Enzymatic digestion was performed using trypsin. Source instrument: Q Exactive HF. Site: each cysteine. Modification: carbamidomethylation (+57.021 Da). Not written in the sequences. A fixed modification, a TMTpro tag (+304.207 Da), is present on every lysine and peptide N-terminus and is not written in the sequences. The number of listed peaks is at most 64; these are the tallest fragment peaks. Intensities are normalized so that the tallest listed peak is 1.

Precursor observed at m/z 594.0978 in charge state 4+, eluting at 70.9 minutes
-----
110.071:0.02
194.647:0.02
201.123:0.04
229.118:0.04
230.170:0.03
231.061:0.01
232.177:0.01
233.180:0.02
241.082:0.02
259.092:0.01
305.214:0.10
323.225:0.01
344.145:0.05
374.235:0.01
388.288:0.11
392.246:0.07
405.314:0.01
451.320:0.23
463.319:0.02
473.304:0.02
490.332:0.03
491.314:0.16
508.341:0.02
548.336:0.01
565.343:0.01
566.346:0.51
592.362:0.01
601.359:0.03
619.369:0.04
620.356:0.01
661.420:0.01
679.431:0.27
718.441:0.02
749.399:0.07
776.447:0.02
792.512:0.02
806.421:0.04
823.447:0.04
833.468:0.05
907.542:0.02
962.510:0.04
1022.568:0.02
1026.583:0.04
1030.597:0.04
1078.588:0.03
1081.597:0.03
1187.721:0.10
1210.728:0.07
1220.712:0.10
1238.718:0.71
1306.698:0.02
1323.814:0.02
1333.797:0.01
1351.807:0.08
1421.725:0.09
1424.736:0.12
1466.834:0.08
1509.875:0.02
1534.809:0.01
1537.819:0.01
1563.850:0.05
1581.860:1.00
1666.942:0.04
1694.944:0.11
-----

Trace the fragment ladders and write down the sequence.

Converting the precursor at m/z 594.0978 (4+) to neutral mass gives 2372.362 Da.

y series, read from the C-terminus, beginning at water plus a proton (19.018):
y1 451.320: +432.302 = K(+304.21)
y2 566.346: +115.026 = D
y3 679.431: +113.085 = L/I
y4 792.512: +113.081 = L/I
y5 907.542: +115.030 = D
y6 1022.568: +115.026 = D
Gap between the last y ion and the whole peptide (MH+): 1350.80 = a gap, left open

The b series is read from the N-terminus and starts from a proton (1.007):
b1 392.246: +391.239 = S with the terminal +304.21
b2 491.314: +99.068 = V
b3 620.356: +129.042 = E
b4 749.399: +129.043 = E
b5 806.421: +57.022 = G
b6 1238.718: +432.297 = K(+304.21)
b7 1351.807: +113.089 = L/I
b8 1466.834: +115.027 = D
b9 1581.860: +115.026 = D
b10 1694.944: +113.084 = L/I
Difference between MH+ less water and the last b ion: 660.41 = a gap, left open

The match is the peptide SVEEGKIDDILDK. Its calculated mass is 2372.362 Da. Caveat: nothing in these steps tells L from I.

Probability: 0.99
Fragment annotation: 201.12 internal VE-CO | 229.12 internal VE | 231.06 internal DD | 241.08 internal EE-H2O | 259.09 internal EE | 305.21 intact tag | 344.15 internal IDD | 392.25 b1 | 451.32 y1 | 463.32 a2 | 473.30 b2-H2O | 490.33 internal GK | 491.31 b2 | 548.34 y2-H2O | 566.35 y2 | 592.36 a3 | 601.36 internal EGK-H2O | 619.37 internal EGK | 620.36 b3 | 661.42 y3-H2O | 679.43 y3 | 718.44 internal GKID | 749.40 b4 | 776.45 internal KIDD | 792.51 y4 | 806.42 b5 | 907.54 y5 | 1022.57 y6 | 1210.73 a6 | 1220.71 b6-H2O | 1238.72 b6 | 1323.81 a7 | 1333.80 b7-H2O | 1351.81 b7 | 1466.83 b8 | 1563.85 b9-H2O | 1581.86 b9 | 1666.94 a10 | 1694.94 b10